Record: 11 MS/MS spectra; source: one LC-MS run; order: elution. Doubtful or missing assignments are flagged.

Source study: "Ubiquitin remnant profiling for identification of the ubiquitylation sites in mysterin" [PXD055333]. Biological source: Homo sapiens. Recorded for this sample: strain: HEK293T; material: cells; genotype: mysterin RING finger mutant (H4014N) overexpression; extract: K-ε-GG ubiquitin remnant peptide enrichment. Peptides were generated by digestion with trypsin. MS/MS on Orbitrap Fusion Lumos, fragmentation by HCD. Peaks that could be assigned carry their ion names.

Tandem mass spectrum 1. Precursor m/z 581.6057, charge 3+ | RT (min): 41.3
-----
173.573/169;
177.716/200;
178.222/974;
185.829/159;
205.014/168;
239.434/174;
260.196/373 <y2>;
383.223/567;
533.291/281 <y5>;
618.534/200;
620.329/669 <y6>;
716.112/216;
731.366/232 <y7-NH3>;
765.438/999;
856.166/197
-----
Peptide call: LK(+114.04)SYC(+57.02)NDQSTGDIK, toss-up

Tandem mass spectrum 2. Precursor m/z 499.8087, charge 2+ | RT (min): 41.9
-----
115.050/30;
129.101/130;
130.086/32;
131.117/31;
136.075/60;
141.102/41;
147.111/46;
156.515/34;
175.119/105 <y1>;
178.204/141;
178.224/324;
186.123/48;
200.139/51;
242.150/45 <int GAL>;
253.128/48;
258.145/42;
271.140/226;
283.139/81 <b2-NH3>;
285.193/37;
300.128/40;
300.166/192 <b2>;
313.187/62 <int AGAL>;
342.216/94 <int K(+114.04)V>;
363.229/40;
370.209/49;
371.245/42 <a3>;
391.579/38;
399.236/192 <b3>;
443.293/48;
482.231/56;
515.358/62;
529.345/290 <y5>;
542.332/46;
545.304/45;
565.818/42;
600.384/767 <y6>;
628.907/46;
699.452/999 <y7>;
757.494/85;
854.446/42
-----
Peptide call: GK(+114.04)VAGALLR, very likely

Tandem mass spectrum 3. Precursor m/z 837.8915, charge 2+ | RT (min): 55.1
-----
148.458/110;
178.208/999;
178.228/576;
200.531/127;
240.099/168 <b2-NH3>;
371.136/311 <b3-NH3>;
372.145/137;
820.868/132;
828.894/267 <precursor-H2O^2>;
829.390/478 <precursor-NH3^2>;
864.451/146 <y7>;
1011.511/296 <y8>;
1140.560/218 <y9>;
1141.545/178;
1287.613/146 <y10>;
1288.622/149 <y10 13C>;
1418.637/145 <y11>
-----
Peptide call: QQMFEFDTK(+114.04)TSAK, likely / QQMFEFDTKTSAK(+114.04), long shot

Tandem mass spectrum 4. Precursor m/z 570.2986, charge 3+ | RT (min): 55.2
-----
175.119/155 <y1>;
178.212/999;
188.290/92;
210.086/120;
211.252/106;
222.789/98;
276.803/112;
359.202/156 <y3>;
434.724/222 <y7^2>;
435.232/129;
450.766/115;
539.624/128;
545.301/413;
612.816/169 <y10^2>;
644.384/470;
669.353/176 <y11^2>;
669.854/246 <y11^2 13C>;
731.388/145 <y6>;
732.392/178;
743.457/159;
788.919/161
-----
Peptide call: EK(+114.04)LDLQHC(+57.02)VLPSR, near certain

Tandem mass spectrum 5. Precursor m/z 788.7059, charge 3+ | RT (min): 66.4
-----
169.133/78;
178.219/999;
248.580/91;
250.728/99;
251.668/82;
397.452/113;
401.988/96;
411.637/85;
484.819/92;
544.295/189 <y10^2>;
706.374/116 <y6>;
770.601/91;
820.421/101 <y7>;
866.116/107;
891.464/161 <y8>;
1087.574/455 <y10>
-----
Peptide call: LDSK(+114.04)ESC(+57.02)EDVPVANPVSEFK, toss-up

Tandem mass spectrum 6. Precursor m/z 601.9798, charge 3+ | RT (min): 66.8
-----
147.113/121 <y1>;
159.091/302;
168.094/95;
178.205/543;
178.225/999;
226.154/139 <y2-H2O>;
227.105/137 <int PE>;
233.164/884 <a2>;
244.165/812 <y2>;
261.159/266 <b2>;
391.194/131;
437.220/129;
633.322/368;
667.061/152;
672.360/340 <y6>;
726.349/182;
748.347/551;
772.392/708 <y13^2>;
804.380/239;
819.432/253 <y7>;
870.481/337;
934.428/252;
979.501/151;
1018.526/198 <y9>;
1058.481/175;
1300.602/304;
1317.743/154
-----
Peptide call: IFPEGK(+114.04)AQFADIEPK, very likely

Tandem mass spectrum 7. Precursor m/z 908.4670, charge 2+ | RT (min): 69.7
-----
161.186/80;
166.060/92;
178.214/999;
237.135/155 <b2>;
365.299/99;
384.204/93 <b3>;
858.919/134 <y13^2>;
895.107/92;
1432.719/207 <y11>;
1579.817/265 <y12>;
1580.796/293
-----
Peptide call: VHFEESSK(+114.04)LEDLLR, toss-up

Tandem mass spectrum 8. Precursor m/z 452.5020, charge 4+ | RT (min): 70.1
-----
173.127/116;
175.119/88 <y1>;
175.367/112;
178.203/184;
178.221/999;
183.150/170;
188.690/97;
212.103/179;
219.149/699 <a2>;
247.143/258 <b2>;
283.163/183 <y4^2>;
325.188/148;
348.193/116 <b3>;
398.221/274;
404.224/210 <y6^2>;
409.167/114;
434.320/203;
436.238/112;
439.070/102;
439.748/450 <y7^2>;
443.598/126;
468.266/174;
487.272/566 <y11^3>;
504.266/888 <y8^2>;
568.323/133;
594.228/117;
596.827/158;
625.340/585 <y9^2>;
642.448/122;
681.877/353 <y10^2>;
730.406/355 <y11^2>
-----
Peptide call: FVTPLK(+114.04)EALEAYRR, near certain

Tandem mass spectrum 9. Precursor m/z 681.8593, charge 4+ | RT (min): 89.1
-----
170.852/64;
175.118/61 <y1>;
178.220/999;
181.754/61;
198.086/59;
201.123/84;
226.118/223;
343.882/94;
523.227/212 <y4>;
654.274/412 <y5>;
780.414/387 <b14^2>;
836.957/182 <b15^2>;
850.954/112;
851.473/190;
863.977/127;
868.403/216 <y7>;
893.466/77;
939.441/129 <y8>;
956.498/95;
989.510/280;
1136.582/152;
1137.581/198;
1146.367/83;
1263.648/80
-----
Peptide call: K(+114.04)LAKTQGNVFATDAILATLMSC(+57.02)TR, likely / KLAK(+114.04)TQGNVFATDAILATLMSC(+57.02)TR, long shot

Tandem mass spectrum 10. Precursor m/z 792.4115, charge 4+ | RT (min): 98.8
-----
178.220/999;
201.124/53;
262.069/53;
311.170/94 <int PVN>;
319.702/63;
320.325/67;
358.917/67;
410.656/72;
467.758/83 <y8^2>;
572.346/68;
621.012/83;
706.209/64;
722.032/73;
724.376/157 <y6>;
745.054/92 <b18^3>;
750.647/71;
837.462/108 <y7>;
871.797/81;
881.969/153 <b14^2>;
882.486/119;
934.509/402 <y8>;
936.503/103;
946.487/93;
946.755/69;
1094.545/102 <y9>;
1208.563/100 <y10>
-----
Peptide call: MPLQELC(+57.02)LHTK(+114.04)LLAPVNC(+57.02)PIADFLMK, toss-up

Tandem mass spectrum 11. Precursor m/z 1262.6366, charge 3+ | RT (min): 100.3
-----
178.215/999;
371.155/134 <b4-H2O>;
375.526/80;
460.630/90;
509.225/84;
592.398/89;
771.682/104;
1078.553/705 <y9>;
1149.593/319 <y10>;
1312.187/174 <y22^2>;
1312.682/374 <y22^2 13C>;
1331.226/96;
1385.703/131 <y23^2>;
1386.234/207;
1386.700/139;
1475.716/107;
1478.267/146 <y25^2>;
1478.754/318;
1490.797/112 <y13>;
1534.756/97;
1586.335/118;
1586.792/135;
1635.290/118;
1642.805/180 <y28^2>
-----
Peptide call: ATDTINSQGQFPSYLETVTK(+114.04)DILAPNLQWHAGR, toss-up